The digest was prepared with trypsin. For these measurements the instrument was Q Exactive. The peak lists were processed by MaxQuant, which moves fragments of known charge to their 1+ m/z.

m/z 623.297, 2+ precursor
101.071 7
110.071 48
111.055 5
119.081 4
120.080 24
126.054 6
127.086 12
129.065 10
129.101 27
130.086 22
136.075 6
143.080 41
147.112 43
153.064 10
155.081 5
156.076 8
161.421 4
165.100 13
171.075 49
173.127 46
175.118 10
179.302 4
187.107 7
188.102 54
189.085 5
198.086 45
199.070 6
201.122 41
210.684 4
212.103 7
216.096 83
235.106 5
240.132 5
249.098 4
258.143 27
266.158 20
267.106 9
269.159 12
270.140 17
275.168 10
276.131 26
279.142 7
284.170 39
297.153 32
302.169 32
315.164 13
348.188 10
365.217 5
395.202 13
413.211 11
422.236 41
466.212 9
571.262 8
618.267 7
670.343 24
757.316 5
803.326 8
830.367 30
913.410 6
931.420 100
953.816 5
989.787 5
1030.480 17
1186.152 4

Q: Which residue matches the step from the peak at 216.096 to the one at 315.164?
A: The two peaks differ by 99.068; this matches valine (V), residue mass 99.068.

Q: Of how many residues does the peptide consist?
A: 11 residues.

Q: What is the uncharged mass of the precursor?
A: 1244.579 Da, the result of (m/z minus 1.00728) times 2.

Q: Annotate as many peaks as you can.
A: {"147.112": "y1", "284.170": "y2", "413.211": "y3", "670.343": "y6", "830.367": "y7", "931.420": "y8", "466.212": "y8 2+", "1030.480": "y9", "216.096": "b2", "315.164": "b3", "129.101": "y1-H2O", "130.086": "y1-NH3", "266.158": "y2-H2O", "395.202": "y3-H2O", "913.410": "y8-H2O", "198.086": "b2-H2O", "199.070": "b2-NH3", "297.153": "b3-H2O", "188.102": "a2", "173.127": "TV-CO internal", "201.122": "TV internal", "240.132": "GSI-H2O internal", "249.098": "EH-H2O internal", "258.143": "GSI internal", "267.106": "EH internal", "302.169": "TVT internal", "110.071": "H immonium"}

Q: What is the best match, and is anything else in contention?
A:
#1 NTVTC[Carbamidomethyl]GSIEHK (99%)

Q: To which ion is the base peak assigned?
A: The signal at m/z 931.420 corresponds to y8, namely the last 8 residues (TCGSIEHK), charge 1+.

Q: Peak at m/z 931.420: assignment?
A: Peak m/z 931.420 -> y8: the last 8 residues (TCGSIEHK), charge 1+.